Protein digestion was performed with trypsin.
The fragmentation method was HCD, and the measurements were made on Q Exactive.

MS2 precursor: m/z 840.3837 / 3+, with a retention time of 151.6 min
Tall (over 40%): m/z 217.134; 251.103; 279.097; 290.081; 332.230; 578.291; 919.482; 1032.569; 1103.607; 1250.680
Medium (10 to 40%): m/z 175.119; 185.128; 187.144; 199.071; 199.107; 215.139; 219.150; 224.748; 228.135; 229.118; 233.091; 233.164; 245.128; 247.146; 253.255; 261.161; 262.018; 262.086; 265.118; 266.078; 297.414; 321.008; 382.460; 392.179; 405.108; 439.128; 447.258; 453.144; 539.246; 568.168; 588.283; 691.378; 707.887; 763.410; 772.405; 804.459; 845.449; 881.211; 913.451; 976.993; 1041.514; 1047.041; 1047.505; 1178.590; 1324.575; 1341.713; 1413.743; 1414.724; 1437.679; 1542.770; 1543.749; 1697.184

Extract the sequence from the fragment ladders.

The 3+ precursor at m/z 840.3837 corresponds to a neutral mass of 2518.129 Da.

y series, read from the C-terminus, starting from water plus a proton (19.018):
y? 332.230: +313.212 = an unresolved gap
y? 447.258: +115.028 = D
y? 578.291: +131.033 = M
y? 691.378: +113.087 = L/I
y? 804.459: +113.081 = L/I
y? 919.482: +115.023 = D
y? 1032.569: +113.087 = L/I
y? 1103.607: +71.038 = A
y? 1250.680: +147.073 = F
y? 1413.743: +163.063 = Y
y? 1542.770: +129.027 = E
Subtracting the last y ion from MH+: 976.37 = an unresolved gap

b ladder, starting at 1.007 for a proton, read from the N-terminus:
b2 279.097: +278.090 = possibly D + Y, or F + M, or M + M(+15.99) (order not shown)
b3 439.128: +160.031 = C(+57.02)
b4 568.168: +129.040 = E

Given the precursor mass, the b ion at 568.168 and the y ion at 1542.770 break bonds that are 409.21 apart: an unresolved gap

What the steps support is [gap 278.090]C[Carbamidomethyl]E[gap 409.21]EYFALDLLMD[gap 313.212]; they leave the rest open. Leu and Ile weigh the same, so both are written L.

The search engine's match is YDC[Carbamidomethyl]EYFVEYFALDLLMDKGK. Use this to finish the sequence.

278.090 = YD (calculated 278.090)
409.21 = YFV (calculated 409.200)
313.212 = KGK (calculated 313.211)
The whole peptide comes to 2518.144 Da, against 2518.129 measured.

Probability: 90%
Annotation: int AL (185.128), int VE (229.118), a2 (251.103), int C[Carbamidomethyl]E-CO (262.086), b2 (279.097), int C[Carbamidomethyl]E (290.081), y3 (332.230), int VEY (392.179), int DC[Carbamidomethyl]E (405.108), b3 (439.128), y4 (447.258), int C[Carbamidomethyl]EY (453.144), int EYFV (539.246), b4 (568.168), y5 (578.291), y6 (691.378), y7 (804.459), y8 (919.482), y9 (1032.569), y10 (1103.607), y11 (1250.680), y12 (1413.743), y13 (1542.770)